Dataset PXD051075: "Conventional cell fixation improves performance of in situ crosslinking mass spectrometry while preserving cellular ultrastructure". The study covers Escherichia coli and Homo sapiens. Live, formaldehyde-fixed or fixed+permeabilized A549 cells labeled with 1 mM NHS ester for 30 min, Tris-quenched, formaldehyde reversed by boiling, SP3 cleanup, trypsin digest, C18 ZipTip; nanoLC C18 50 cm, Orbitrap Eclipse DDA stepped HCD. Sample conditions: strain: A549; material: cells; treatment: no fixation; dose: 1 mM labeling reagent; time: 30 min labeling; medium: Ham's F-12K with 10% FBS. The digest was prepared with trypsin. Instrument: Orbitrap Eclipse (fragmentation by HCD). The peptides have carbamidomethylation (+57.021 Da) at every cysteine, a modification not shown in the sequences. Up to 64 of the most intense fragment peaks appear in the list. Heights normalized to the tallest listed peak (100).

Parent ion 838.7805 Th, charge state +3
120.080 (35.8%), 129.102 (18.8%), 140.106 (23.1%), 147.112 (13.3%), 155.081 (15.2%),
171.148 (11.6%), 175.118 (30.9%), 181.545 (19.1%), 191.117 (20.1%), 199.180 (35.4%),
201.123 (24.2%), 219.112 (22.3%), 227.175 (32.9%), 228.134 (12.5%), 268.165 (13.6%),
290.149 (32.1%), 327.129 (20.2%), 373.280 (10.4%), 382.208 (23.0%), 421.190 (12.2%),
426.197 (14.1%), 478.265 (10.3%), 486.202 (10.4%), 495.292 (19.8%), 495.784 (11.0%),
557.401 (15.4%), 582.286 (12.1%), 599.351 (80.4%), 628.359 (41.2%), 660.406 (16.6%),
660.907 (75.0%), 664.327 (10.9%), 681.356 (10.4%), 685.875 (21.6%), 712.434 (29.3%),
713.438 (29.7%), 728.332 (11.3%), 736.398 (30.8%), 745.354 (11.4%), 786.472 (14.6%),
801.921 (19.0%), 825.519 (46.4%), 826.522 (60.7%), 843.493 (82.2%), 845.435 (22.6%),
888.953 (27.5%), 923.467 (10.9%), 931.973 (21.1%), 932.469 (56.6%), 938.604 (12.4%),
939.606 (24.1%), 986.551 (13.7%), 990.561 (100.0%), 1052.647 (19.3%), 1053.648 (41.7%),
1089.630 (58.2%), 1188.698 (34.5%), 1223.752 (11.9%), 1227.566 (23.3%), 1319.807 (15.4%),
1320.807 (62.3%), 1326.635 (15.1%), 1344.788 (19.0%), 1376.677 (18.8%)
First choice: GMSLNLEPDNVGVVVFGNDK[Propionyl]LIK
Match probability: 0.90
Next best: none in contention
Mods: propionylation on K20
Formula: C112H184N28O35S
Monoisotopic mass: 2513.3200 Da
Precursor error: -0.1 ppm
Intensity explained: 31%
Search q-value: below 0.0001
Source protein: ATP synthase F(1) complex subunit alpha, mitochondrial (ATP5F1A, P25705)
Taxon: Homo sapiens
Stretches of unproven order: G1-E7, P8-V11, N18-D19
Fragment ions: 120.080 is immonium F, 129.102 is y1-H2O, 147.112 is y1, 327.129 is internal-PDN, 373.280 is y3, 426.197 is internal-PDNV, 486.202 is b5-NH3, 495.784 is y8(2+), 557.401 is y4, 582.286 is internal-PDNVGV, 728.332 is b7-NH3, 745.354 is b7, 786.472 is y6, 843.493 is y7, 990.561 is y8, 1089.630 is y9, 1188.698 is y10, 1227.566 is b12, 1326.635 is b13, 1344.788 is y12